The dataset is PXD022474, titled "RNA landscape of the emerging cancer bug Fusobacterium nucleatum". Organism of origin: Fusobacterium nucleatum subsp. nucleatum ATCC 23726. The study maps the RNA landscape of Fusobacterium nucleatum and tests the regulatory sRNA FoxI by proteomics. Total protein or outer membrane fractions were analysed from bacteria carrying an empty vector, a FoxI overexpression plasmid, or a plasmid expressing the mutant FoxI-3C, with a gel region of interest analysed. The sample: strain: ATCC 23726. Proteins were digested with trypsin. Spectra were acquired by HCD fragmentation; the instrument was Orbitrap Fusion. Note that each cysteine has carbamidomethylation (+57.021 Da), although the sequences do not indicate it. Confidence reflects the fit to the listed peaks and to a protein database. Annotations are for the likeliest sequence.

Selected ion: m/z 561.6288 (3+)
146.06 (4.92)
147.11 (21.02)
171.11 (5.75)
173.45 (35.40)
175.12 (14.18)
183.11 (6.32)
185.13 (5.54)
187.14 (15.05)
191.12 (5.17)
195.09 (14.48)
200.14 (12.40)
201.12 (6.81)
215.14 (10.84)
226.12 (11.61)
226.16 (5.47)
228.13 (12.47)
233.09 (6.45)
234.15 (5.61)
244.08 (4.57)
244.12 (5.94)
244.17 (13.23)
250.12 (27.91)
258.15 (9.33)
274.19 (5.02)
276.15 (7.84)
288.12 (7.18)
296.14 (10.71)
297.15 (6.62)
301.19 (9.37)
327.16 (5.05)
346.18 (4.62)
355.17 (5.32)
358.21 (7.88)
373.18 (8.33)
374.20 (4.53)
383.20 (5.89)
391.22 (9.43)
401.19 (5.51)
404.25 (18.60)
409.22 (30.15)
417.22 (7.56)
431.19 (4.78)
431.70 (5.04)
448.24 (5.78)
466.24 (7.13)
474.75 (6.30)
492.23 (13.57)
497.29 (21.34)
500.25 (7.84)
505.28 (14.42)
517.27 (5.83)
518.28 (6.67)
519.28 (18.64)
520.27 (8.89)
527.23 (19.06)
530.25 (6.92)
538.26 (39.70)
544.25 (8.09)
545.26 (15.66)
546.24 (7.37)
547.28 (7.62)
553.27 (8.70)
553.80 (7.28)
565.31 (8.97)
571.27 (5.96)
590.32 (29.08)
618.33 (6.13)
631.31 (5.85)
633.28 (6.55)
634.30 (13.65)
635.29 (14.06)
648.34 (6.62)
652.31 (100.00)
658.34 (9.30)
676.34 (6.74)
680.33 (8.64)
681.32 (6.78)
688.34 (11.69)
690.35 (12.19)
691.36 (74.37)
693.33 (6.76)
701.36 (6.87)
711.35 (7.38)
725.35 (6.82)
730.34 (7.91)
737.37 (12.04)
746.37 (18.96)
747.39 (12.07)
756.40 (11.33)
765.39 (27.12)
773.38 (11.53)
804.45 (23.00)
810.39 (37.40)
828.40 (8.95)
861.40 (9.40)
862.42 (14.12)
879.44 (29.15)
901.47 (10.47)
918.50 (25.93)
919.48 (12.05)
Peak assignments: y1 +K (147.11) | y2 +E (276.15) | y3 +K (404.25) | y4 +D (519.28) | y5 +A (590.32) | y6 +T (691.36) | y6++ (346.18) | y7 +I (804.45) | y8 +N (918.50) | b2 +HG (195.09) | b3 +T (296.14) | b4 +I (409.22) | b5 +E (538.26) | b6 +N (652.31) | b7 +L (765.39) | b7++ (383.20) | b8 +N (879.44) | b10++ +IT (547.28) | y2-H2O (258.15) | y8-NH3 (901.47) | b6-H2O (634.30) | b7-H2O (747.39) | b7-H2O++ (374.20) | b8-NH3 (862.42) | b12-H2O++ (631.31) | int TI-CO (187.14) | int NL-CO (200.14) | int TI (215.14) | int NL (228.13)
Sequence: HGTIENLNITADKEK (near certain)
Formula: C71H119N21O26; Mass error: +0.6 ppm; Intensity explained: 47%; Bonds covered: 13 of 14; Residues the ladder does not order: H1-G2